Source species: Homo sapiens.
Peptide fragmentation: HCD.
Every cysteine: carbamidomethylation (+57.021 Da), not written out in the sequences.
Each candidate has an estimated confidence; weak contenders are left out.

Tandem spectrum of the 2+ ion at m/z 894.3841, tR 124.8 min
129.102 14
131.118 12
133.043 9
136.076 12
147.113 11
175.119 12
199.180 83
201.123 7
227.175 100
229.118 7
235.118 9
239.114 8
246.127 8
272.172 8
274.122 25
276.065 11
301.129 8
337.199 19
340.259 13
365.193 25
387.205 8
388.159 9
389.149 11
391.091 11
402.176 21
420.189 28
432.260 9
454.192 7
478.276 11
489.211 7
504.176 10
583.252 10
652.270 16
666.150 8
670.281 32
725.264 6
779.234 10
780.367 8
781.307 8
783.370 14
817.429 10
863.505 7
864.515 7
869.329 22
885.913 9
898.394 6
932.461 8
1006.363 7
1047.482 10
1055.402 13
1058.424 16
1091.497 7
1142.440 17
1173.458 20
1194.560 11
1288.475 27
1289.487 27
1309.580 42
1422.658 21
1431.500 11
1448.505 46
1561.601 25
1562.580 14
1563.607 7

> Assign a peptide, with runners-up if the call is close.
LLLCDDCDISYHTY
Confidence in the match: 0.99
Competing matches: none close

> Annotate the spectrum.
133.04 = C(cam) immonium | 136.08 = Y immonium | 199.18 = a2 | 201.12 = int IS | 227.18 = b2 | 229.12 = int DI | 239.11 = int HT | 246.13 = int LC-CO | 274.12 = int LC | 276.07 = int CD | 301.13 = int YH | 340.26 = b3 | 387.21 = int LLC | 388.16 = int SYH | 389.15 = int LCD | 391.09 = int CDD | 402.18 = y3-H2O | 420.19 = y3 | 489.21 = int SYHT | 504.18 = int LCDD | 583.25 = y4 | 652.27 = y5-H2O | 670.28 = y5 | 781.31 = y12++ | 783.37 = y6 | 898.39 = y7 | 1058.42 = y8 | 1173.46 = y9 | 1288.48 = y10 | 1289.49 = y10 isotope | 1448.51 = y11 | 1561.60 = y12